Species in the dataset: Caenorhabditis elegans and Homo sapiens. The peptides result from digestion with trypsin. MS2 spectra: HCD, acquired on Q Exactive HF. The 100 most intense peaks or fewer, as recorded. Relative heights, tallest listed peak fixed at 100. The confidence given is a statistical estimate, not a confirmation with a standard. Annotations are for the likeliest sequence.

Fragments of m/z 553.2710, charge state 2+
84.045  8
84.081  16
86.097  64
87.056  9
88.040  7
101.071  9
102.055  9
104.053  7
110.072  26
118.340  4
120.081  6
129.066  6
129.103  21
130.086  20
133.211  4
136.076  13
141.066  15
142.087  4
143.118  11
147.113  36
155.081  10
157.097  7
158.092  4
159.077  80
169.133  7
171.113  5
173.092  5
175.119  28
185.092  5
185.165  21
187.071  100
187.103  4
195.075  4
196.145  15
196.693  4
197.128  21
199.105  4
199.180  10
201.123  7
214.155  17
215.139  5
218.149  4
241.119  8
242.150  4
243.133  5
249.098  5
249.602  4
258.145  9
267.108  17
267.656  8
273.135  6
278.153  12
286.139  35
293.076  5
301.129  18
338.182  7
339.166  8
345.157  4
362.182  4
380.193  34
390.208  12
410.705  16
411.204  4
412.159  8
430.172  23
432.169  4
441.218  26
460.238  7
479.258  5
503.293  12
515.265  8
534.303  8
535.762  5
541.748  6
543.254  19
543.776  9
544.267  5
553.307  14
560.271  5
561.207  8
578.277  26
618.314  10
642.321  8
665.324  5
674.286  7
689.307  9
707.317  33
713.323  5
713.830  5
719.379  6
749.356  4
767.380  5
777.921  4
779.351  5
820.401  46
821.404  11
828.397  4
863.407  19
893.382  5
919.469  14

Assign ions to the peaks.
mz,ion
84.045,imm(E-H2O)
84.081,imm(K-NH3)
86.097,imm(L/I)
88.040,a1
102.055,imm(E)
104.053,imm(M)
110.072,imm(H)
129.103,y1-H2O
130.086,y1-NH3
136.076,imm(Y)
143.118,internal AV-CO
147.113,y1
159.077,a2
171.113,internal AV
187.071,b2
215.139,internal IE-CO
243.133,internal IE
249.098,internal EH-H2O
258.145,a3
267.108,internal EH
273.135,internal HY-CO
278.153,y2
286.139,b3
301.129,internal HY
345.157,y5-H2O^2
362.182,internal IEH-H2O
380.193,internal IEH
410.705,y6^2
411.204,y6^2+i
412.159,internal EHY-H2O
430.172,internal EHY
432.169,internal HYM
441.218,y3
460.238,y7^2
479.258,internal VIEH
543.254,internal IEHY
544.267,precursor-H2O^2
578.277,y4
665.324,b6
689.307,y5-H2O
707.317,y5
820.401,y6
821.404,y6+i
919.469,y7

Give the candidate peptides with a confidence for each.
1) DAVIEHYMK (high, 99%)

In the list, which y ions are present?
y1, y2, y3, y4, y5, y6 and y7.

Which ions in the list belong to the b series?
b2, b3 and b6.

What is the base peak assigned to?
Identity of m/z 187.071: b2 - the first 2 residues (DA), charge 1+.

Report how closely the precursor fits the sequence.
Calculated m/z: 553.2710; error: +0.1 ppm.